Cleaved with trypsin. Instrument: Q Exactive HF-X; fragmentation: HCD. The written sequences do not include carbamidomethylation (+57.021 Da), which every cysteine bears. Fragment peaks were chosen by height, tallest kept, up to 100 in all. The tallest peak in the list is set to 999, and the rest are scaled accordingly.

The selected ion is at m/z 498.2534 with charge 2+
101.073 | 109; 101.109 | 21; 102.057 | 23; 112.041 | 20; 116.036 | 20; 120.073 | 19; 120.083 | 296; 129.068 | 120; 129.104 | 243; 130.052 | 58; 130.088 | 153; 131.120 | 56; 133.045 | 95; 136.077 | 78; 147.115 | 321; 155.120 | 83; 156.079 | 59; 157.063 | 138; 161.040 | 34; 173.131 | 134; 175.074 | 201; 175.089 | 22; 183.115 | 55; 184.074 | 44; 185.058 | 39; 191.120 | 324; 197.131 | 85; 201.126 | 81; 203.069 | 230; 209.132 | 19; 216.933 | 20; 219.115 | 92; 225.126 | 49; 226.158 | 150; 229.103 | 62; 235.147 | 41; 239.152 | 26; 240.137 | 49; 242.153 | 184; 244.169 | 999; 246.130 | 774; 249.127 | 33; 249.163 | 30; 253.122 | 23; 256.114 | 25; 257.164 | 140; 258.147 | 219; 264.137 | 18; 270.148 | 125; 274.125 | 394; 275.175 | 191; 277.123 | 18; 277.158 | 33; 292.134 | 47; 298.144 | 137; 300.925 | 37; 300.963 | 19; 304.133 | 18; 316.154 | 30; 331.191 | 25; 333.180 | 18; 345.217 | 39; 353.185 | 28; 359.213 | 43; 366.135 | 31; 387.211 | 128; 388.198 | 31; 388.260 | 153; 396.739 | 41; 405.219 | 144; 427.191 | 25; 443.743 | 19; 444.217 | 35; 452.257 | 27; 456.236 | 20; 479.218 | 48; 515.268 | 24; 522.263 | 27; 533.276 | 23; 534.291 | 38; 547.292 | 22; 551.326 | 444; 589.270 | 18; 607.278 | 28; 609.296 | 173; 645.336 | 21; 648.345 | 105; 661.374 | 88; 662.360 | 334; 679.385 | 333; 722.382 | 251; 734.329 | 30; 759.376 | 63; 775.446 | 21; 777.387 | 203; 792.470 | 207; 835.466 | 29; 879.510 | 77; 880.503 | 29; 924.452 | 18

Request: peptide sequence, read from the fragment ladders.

The precursor's neutral mass is 994.492 Da, given m/z 498.2534 and charge 2+.

From the C-terminus, the y series, with water plus one proton (19.018) as its origin:
y1 147.115: +128.097 = K
y2 244.169: +97.054 = P
y4 522.263: +278.094 = a mass that would fit D + Y, or F + M, or M + M(+15.99)
y5 609.296: +87.033 = S
y6 722.382: +113.086 = L/I
y7 835.466: +113.084 = L/I
Intact peptide (MH+) less the final y ion: 160.03 = C(+57.02)

b ladder, starting at 1.007 for a proton, read from the N-terminus:
b2 274.125: +273.118 = a mass that would fit C(+57.02) + L/I, or S + W
b3 387.211: +113.086 = L/I

That gives CLLS<278.094>PK; these steps do not settle the rest. Leu and Ile weigh the same, so both are written L.

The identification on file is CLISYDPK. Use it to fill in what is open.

- YD: calculated 278.090, observed 278.094
The whole peptide comes to 994.479 Da, against 994.492 measured.

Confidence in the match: confident, 99%
Assignments:
* 101.109 = imm. K
* 129.104 = y1-H2O
* 130.088 = y1-NH3
* 133.045 = a1
* 136.077 = imm. Y
* 147.115 = y1
* 226.158 = y2-H2O
* 244.169 = y2
* 246.130 = a2
* 253.122 = y4-NH3(2+)
* 256.114 = b2-H2O
* 274.125 = b2
* 353.185 = y6-NH3(2+)
* 359.213 = a3
* 366.135 = int SYD
* 387.211 = b3
* 456.236 = b4-H2O
* 479.218 = int ISYD
* 522.263 = y4
* 609.296 = y5
* 722.382 = y6
* 734.329 = b6-H2O
* 835.466 = y7